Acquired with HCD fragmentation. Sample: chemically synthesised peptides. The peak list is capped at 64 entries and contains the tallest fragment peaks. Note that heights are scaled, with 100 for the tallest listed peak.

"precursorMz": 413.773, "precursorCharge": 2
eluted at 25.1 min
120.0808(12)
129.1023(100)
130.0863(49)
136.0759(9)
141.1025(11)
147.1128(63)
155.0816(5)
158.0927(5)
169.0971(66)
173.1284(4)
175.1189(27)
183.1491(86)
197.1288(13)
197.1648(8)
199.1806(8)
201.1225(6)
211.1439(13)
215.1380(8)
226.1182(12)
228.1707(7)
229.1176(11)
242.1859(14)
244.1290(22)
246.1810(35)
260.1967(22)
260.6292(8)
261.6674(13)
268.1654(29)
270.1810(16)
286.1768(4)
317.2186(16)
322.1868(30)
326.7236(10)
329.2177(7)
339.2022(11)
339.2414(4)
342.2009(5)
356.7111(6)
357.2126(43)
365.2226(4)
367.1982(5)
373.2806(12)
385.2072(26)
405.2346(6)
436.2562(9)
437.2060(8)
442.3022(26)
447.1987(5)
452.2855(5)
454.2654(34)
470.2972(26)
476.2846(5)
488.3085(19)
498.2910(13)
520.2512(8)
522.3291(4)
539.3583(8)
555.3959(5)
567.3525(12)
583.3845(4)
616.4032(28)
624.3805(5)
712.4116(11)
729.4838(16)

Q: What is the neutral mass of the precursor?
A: Take the m/z, subtract 1.00728, multiply what remains by 2, and you get 825.531 Da.

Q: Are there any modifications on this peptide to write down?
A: None to report.

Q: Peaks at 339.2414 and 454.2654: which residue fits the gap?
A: Between the peaks lies a gap of 115.0240, matching aspartate (D), for which the residue mass is 115.0269.

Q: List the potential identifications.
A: {"PIKDIIK": "99%"}

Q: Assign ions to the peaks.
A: 147.1128 [y1], 260.1967 [y2], 373.2806 [y3], 488.3085 [y4], 616.4032 [y5], 729.4838 [y6], 211.1439 [b2], 339.2414 [b3], 454.2654 [b4], 567.3525 [b5], 129.1023 [y1-H2O], 130.0863 [y1-NH3], 242.1859 [y2-H2O], 470.2972 [y4-H2O], 436.2562 [b4-H2O], 183.1491 [a2], 539.3583 [a5], 342.2009 [int. DII], 357.2126 [int. IKD]

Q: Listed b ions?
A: b2, b3, b4 and b5.